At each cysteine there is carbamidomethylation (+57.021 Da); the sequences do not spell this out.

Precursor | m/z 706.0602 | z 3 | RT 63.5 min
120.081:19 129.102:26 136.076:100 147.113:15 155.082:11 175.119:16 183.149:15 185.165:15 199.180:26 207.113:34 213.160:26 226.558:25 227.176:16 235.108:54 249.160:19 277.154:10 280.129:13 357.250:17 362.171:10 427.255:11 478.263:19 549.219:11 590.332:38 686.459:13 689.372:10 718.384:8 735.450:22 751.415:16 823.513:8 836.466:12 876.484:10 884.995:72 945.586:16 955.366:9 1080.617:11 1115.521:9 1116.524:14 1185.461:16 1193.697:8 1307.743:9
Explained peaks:
y_1	175.119
y_6	686.459
y_7	823.513
y_9	1080.617
y_10	1193.697
y_11	1307.743
y_13^2	751.415
y_15^2	836.466
y_16^2	884.995
y_16^3	590.332
b_2	235.108
y_16-17^2	876.484
a_2	207.113
int. PG	155.082
int. IV-28	185.165
int. IV	213.160
int. YI-28	249.160
int. YI	277.154
Imm-Y	136.076
Best hit: AYIPGIGHNLQEHSIVLVR
Estimated probability: 99%
Modifications: none
Elemental formula: C96H154N28O26
Monoisotopic mass: 2115.1589 Da
Mass error: -0.1 ppm
Share of listed intensity explained: 60%
Protein match: Small ribosomal subunit protein uS12 (rpsL, H9UDA2)
Organism: Fervidobacterium pennivorans
Neutral mass: 2115.159 Da
Termini: one end was not made by the enzyme
Residues the ladder does not order: A1-Y2, G5-I6, G7-H8, Q11-E12, S14-V18

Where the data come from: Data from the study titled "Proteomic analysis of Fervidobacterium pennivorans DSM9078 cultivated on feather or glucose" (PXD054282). The sample comes from Fervidobacterium pennivorans DSM 9078. Cleaved with trypsin. What were the spectra measured on? Orbitrap Exploris 480.